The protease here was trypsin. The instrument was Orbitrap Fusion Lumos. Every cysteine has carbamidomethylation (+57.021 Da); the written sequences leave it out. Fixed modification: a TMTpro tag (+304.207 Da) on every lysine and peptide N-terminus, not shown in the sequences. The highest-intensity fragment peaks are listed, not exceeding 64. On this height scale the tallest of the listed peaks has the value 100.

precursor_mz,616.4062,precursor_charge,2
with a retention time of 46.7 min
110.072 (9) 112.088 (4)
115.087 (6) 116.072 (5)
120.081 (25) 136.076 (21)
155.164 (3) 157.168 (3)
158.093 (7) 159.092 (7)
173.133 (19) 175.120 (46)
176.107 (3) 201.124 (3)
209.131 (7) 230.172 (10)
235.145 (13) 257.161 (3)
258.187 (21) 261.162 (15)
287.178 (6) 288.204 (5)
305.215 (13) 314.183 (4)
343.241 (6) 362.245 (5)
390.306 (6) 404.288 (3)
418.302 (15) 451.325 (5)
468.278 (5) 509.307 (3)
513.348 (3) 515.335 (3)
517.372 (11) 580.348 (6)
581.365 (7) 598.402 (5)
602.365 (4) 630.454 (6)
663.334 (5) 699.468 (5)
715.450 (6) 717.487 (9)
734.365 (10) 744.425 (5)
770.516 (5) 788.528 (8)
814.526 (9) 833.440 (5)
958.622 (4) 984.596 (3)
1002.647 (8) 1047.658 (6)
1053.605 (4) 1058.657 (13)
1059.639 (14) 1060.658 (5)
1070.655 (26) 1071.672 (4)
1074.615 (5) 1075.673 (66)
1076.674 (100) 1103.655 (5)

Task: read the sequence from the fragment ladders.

At charge 2+, a precursor m/z of 616.4062 gives a neutral mass of 1230.798 Da.

Here is the y series, read from the C-terminus and starting from water plus a proton (19.018):
y1 175.120: +156.102 = R
y? 515.335: +340.215 = an unresolved gap
y? 602.365: +87.030 = S
y? 715.450: +113.085 = L/I
y? 814.526: +99.076 = V
Taking the last y ion from MH+ leaves 417.28 = L/I with the terminal +304.21

For the b series, read from the N-terminus and start from a proton (1.007):
b1 418.302: +417.295 = L/I with the terminal +304.21
b2 517.372: +99.070 = V
b3 630.454: +113.082 = L/I
b4 717.487: +87.033 = S
b5 788.528: +71.041 = A
b7 958.622: +170.094 = maybe A + V, or G + L/I; order not shown
From the final b ion to the full peptide (MH+, water subtracted): 255.17 = maybe R + V; order not shown

b 958.622 plus y 175.120 differs from the neutral mass plus two protons by 99.07 = V

Together the steps give LVLSA[170.094 Da]VR, with each open stretch written as its mass. Read L as L or I.

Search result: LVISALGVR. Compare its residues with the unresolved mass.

170.094 = LG (calculated 170.106)
Peptide mass: 1230.798 Da (calculated).

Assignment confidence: confident, 99%
Fragment matches: imm. R-NH3 at 112.088; y1-NH3 at 158.093; y1 at 175.120; y2-NH3 at 257.161; intact tag at 305.215; y3-NH3 at 314.183; a1 at 390.306; b1 at 418.302; y5 at 515.335; b2 at 517.372; y6 at 602.365; b3 at 630.454; b4-H2O at 699.468; y7 at 715.450; b4 at 717.487; b5-H2O at 770.516; b5 at 788.528; y8 at 814.526; b7 at 958.622